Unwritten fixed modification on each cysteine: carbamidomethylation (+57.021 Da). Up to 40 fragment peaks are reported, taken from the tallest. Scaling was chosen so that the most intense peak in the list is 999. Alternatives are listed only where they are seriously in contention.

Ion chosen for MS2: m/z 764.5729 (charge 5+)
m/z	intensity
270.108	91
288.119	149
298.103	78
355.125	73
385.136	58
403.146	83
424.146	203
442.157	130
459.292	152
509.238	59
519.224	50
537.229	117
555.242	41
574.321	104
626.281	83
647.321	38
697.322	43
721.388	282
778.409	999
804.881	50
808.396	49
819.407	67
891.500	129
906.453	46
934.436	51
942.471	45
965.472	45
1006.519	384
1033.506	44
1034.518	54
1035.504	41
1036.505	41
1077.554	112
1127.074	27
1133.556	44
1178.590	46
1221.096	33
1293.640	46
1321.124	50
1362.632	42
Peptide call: EADGSIAALHSVNDLDVTKFADNAADTADIGFDAQLK
ID confidence: 90%
Close rivals: n/a
Precursor error: -0.0 ppm
Explained intensity: 77%
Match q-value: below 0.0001
Source protein: Flagellin (hag, P02968)
Protein positions: 183-219
Species: Bacillus subtilis
Order taken from the database: E1-A8, L9-H10, S11-D16, V17-A25, A34-K37
Peak labels: [(778.409, "y(7)"), (1006.519, "y(9)"), (721.388, "y(6)"), (459.292, "y(4)"), (288.119, "a(3)"), (442.157, "b(5)-H2O"), (891.500, "y(8)"), (1077.554, "y(10)"), (574.321, "y(5)"), (403.146, "DTAD internal"), (626.281, "b(7)-H2O"), (298.103, "b(3)-H2O"), (355.125, "b(4)-H2O"), (804.881, "b(16)++"), (1321.124, "b(26)++"), (1293.640, "y(12)"), (1178.590, "y(11)"), (965.472, "b(10)"), (1033.506, "b(31)+++"), (1133.556, "b(12)-H2O"), (697.322, "b(8)-H2O"), (1362.632, "b(14)-H2O"), (555.242, "b(6)-H2O"), (1035.504, "y(29)+++"), (647.321, "y(12)++")]

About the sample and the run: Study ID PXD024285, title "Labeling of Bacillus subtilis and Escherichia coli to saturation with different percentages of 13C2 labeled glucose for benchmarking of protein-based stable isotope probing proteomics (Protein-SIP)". The study's record names Escherichia coli and Bacillus subtilis subsp. subtilis 6051-HGW. Peptides were produced with trypsin as the protease. The instrument in this experiment was Q Exactive Plus; ions were fragmented by HCD.